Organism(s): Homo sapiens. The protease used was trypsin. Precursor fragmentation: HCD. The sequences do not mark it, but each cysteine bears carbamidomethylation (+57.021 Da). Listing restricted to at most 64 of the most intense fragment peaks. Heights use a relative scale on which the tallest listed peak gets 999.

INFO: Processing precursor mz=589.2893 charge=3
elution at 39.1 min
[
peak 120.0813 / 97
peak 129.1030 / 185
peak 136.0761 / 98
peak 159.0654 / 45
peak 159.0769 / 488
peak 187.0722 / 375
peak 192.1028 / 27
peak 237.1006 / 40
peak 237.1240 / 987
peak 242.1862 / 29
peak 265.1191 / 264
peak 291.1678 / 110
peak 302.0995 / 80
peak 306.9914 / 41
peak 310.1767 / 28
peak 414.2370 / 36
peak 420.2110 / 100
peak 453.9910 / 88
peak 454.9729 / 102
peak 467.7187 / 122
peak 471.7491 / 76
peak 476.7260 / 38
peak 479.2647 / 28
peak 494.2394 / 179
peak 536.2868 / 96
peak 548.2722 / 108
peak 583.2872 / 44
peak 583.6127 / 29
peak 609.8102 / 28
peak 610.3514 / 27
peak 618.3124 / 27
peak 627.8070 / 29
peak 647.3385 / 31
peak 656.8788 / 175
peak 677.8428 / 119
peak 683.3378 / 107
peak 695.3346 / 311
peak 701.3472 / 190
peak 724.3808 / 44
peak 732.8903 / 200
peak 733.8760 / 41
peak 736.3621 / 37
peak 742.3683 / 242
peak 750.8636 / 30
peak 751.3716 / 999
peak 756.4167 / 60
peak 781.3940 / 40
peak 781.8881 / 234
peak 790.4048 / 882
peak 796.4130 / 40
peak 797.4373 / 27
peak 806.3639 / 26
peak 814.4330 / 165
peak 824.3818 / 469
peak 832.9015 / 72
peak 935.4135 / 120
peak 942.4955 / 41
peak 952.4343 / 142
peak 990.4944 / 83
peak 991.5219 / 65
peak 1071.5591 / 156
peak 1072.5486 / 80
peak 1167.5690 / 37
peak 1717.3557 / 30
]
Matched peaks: y3 = 291.1678, y4 = 420.2110, y5 = 548.2722, y6 = 695.3346, y7 = 824.3818, y8 = 952.4343, y8 2+ = 476.7260, y13 2+ = 732.8903, y14 2+ = 790.4048, b2 = 187.0722, b3 = 302.0995, b7 = 701.3472, b8 = 814.4330, b9 = 942.4955, b9 2+ = 471.7491, b11 2+ = 609.8102, y1-H2O = 129.1030, y7-H2O = 806.3639, y8-NH3 = 935.4135, y8-H2O 2+ = 467.7187, y13-NH3 2+ = 724.3808, y14-H2O 2+ = 781.3940, y14-NH3 2+ = 781.8881, b7-H2O = 683.3378, a2 = 159.0769, parent-H2O 3+ = 583.2872, parent-NH3 3+ = 583.6127, int(KL) = 242.1862, int(DGKL) = 414.2370, imm(F) = 120.0813
Rank 1: N[Deamidated]ADGKLTLQEFQEGSK
Confidence: 90%
Also possible: -
Modifications: deamidation on N1
Formula: C75H120N20O29
Precursor mass error: -3.9 ppm
From protein: Neuronal calcium sensor 1 (NCS1, P62166)
Protein positions: 159-174